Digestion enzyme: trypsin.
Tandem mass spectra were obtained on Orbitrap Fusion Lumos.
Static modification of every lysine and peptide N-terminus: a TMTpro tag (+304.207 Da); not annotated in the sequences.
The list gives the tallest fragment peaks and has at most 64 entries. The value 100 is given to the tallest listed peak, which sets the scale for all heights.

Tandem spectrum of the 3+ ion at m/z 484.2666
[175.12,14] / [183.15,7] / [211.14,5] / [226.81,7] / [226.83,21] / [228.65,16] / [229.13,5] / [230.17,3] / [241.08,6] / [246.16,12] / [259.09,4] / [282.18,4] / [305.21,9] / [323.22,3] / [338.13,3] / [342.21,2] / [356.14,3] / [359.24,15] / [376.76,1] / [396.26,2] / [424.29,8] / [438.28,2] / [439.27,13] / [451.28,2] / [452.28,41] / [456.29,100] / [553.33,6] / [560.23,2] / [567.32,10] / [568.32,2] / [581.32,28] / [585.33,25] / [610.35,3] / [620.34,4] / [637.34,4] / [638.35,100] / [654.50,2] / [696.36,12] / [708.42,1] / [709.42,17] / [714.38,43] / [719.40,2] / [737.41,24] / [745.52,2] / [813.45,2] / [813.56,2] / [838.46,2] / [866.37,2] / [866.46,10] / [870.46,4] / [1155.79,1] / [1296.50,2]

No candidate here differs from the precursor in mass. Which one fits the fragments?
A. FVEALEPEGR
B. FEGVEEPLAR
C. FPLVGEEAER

Option B: FEGVEEPLAR.

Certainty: firm
Fragment assignments:
m/z 175.12: y1
m/z 183.15: PL-CO internal
m/z 211.14: PL internal
m/z 228.65: y4^2
m/z 229.13: y2-NH3
m/z 241.08: EE-H2O internal
m/z 246.16: y2
m/z 259.09: EE internal
m/z 282.18: PLA internal
m/z 305.21: intact tag
m/z 338.13: EEP-H2O internal
m/z 342.21: y3-NH3
m/z 356.14: EEP internal
m/z 359.24: y3
m/z 424.29: a1
m/z 438.28: y4-H2O
m/z 439.27: y4-NH3
m/z 452.28: b1
m/z 456.29: y4
m/z 553.33: a2
m/z 567.32: y5-H2O
m/z 581.32: b2
m/z 585.33: y5
m/z 610.35: a3
m/z 620.34: b3-H2O
m/z 638.35: b3
m/z 696.36: y6-H2O
m/z 709.42: a4
m/z 714.38: y6
m/z 719.40: b4-H2O
m/z 737.41: b4
m/z 838.46: a5
m/z 866.46: b5
m/z 870.46: y8